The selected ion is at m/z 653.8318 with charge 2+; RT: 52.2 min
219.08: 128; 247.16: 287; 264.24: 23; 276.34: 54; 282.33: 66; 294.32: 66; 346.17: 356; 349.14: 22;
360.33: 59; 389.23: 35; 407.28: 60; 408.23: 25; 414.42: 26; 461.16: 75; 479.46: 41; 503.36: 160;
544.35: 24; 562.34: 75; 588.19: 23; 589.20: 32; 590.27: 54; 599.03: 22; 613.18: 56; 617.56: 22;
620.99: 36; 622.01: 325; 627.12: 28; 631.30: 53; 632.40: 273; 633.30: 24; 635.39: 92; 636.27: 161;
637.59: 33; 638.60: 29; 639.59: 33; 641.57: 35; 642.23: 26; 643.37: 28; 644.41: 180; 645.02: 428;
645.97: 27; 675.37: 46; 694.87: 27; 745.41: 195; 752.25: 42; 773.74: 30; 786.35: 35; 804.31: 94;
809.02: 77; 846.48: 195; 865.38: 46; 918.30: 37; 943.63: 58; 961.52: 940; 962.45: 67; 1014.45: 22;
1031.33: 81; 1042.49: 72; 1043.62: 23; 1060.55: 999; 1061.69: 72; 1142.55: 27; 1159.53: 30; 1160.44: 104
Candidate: M[+15.9949]VVDTLENLEK (confident)
Mods: oxidation on M1 | Calculated mass: 1305.6486 Da | Precursor mass error: +0.3 ppm | Matched intensity: 70% | Observed mass: 1305.649 Da | Residues whose order the peaks leave open: none
Peak assignments:
389.23	y3
503.36	y4
632.40	y5
745.41	y6
846.48	y7
961.52	y8
1060.55	y9
1159.53	y10
247.16	b2
346.17	b3
461.16	b4
562.34	b5
675.37	b6
804.31	b7
1031.33	b9
1160.44	b10
1042.49	y9-H2O
544.35	b5-H2O
786.35	b7-H2O
1014.45	b9-NH3
219.08	a2
645.02	precursor-H2O 2+
633.30	y5 M+1
962.45	y8 M+1
1061.69	y9 M+1

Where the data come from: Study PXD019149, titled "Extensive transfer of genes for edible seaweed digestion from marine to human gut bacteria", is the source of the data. The sample analysed here came from Bacteroides thetaiotaomicron. Recorded for this sample: strain: 3731. Digestion: trypsin. Instrument: LTQ Orbitrap Classic (fragmentation by CID). Fragment tolerance: 0.5 m/z.